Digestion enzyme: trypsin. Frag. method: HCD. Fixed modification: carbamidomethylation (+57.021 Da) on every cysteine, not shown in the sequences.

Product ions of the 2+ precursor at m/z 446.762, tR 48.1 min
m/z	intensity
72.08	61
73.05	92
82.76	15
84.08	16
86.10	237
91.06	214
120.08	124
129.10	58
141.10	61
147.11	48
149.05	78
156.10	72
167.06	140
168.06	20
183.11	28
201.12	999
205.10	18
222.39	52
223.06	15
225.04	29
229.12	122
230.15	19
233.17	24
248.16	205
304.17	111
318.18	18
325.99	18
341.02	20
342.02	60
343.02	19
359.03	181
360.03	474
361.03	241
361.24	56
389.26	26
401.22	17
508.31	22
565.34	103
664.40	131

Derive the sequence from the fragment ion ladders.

Given a precursor m/z of 446.762 and a charge of 2+, the neutral mass equals 891.509 Da.

y ladder, starting at 19.018 for water plus a proton, read from the C-terminus:
y1 147.11: +128.09 = K
y2 248.16: +101.05 = T
y3 361.24: +113.08 = L/I
y4 508.31: +147.07 = F
y5 565.34: +57.03 = G
y6 664.40: +99.06 = V
From the last y ion up to MH+: 228.12 = possibly D + L/I, or E + V

So far the sequence reads <228.12>VGFLTK, with masses in place of the unread parts. Mass does not tell L from I, so L stands for either.

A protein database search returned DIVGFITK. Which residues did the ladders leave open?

228.12: DI, 228.111 by calculation
The peptide's calculated mass is 891.507 Da.

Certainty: 99%
Assignments: 72.08 is immonium V | 84.08 is immonium K-17 | 86.10 is immonium L/I | 120.08 is immonium F | 129.10 is y1-18 | 147.11 is y1 | 201.12 is a2 | 205.10 is int. GF | 229.12 is b2 | 230.15 is y2-18 | 248.16 is y2 | 304.17 is int. VGF | 318.18 is int. GFI | 361.24 is y3 | 508.31 is y4 | 565.34 is y5 | 664.40 is y6